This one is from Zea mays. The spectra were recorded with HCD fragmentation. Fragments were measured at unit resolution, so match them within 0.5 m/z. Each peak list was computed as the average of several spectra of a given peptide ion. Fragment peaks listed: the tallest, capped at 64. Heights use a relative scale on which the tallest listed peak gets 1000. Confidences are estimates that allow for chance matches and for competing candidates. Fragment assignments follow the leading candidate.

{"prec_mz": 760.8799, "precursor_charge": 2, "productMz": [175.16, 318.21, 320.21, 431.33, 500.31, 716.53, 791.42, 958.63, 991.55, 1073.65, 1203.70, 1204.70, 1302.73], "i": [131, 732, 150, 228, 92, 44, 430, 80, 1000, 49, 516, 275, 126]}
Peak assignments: 175.16 y1 +R; 791.42 y7; 991.55 y9 +SL; 1203.70 y11 +LV; 1302.73 y12 +V; 318.21 b3 +M(+15.99)AV; 431.33 b4 +L; 320.21 y2-H2O; 1073.65 y10-NH3; 1204.70 y11 isotope
Possible peptides:
* M(+15.99)AVLVSLHDGGSYR (confidence 0.90)
Modified residues: oxidation on M1
Intensity explained: 94%
Cleavages seen: 6 of 13